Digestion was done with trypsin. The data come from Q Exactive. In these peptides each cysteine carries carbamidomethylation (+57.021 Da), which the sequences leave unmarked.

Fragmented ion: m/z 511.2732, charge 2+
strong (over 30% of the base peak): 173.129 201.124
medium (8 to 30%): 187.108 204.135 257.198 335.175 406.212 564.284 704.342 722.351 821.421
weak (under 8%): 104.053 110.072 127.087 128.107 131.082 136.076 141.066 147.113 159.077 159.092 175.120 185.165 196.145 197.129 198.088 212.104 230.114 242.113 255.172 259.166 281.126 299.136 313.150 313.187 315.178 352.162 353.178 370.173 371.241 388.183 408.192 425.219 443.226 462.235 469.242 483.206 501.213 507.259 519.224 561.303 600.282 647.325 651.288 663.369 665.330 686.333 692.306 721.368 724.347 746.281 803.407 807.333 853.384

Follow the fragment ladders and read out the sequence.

In neutral form, the 2+ precursor at m/z 511.2732 has a mass of 1020.532 Da.

The y ions, taken from the C-terminus, build up from water plus a proton (19.018):
y1 147.113: +128.095 = K
y2 204.135: +57.022 = G
y3 335.175: +131.040 = M
y4 406.212: +71.037 = A
y5 507.259: +101.047 = T
y6 564.284: +57.025 = G
y7 665.330: +101.046 = T
y8 722.351: +57.021 = G
y9 821.421: +99.070 = V
Step from the final y ion to the whole peptide (MH+): 200.12 = maybe L/I + S, or T + V; order not shown

These steps get as far as <200.12>VGTGTAMGK, leaving the gaps open.

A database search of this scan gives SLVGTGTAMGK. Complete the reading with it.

Gap 200.12 -> SL (200.116)
Calculated mass 1020.527 Da; observed 1020.532 Da.

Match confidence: 99%
Peak annotations: 147.113 (y1) | 204.135 (y2) | 335.175 (y3) | 406.212 (y4) | 507.259 (y5) | 564.284 (y6) | 665.330 (y7) | 722.351 (y8) | 821.421 (y9) | 201.124 (b2) | 187.108 (y2-NH3) | 647.325 (y7-H2O) | 704.342 (y8-H2O) | 803.407 (y9-H2O) | 173.129 (a2) | 131.082 (int. GT-CO) | 141.066 (int. GT-H2O) | 159.077 (int. GT) | 212.104 (int. GTA-H2O) | 230.114 (int. GTA) | 104.053 (imm. M)